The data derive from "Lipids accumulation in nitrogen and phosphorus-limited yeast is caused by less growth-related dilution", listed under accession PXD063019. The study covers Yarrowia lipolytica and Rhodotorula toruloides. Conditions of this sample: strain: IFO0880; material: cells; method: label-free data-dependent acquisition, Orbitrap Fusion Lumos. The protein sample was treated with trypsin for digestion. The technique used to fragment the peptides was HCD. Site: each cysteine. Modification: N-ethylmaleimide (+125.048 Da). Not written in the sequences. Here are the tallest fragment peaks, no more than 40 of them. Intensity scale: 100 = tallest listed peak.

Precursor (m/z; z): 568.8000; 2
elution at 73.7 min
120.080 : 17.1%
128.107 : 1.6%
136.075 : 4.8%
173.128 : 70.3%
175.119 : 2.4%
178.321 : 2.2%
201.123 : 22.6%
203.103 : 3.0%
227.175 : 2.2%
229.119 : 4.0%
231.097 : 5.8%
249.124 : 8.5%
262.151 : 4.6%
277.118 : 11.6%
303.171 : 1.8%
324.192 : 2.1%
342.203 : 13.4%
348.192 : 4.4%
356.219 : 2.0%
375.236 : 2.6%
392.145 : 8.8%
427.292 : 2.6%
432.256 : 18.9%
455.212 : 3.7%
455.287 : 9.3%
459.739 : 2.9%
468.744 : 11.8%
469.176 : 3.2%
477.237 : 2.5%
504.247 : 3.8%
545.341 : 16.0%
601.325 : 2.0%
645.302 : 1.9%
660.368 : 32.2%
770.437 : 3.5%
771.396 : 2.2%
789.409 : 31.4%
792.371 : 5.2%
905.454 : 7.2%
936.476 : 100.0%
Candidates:
#1 SIFEDLGISR - moderate
#2 SIFEDLGLSR - very low
Neutral mass: 1135.585 Da
Matched peaks for the first candidate:
175.119: y1
262.151: y2
375.236: y3
432.256: y4
545.341: y5
660.368: y6
789.409: y7
936.476: y8
468.744: y8++
201.123: b2
348.192: b3
477.237: b4
771.396: y7-H2O
459.739: y8-H2O++
173.128: a2
229.119: int. DL
249.124: int. FE-CO
277.118: int. FE
392.145: int. FED
120.080: immonium F